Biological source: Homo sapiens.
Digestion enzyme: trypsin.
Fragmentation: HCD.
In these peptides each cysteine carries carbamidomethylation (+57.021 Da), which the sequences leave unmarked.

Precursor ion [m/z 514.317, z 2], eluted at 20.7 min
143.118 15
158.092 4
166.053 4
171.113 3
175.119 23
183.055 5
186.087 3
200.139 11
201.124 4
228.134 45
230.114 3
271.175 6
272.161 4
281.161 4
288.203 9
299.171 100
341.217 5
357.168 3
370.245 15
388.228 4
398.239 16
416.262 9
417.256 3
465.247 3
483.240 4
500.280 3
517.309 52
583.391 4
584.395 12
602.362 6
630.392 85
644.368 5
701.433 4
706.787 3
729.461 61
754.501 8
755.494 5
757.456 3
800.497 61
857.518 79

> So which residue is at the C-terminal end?
Arginine, R.

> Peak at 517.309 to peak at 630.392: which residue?
The interval measures 113.083 and matches leucine or isoleucine (L/I), residue mass 113.084.

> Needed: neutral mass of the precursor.
The m/z less the proton mass (1.00728), all multiplied by 2, is 1026.619 Da.

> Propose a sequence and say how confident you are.
[Acetyl]-KGAVITQIR - near certain

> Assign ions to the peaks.
175.12: y1
288.20: y2
416.26: y3
517.31: y4
630.39: y5
729.46: y6
800.50: y7
857.52: y8
171.11: b1
228.13: b2
299.17: b3
398.24: b4
158.09: y1-NH3
500.28: y4-NH3
281.16: b3-H2O
143.12: a1
200.14: a2
271.18: a3
370.25: a4
230.11: internal TQ
341.22: internal GAVI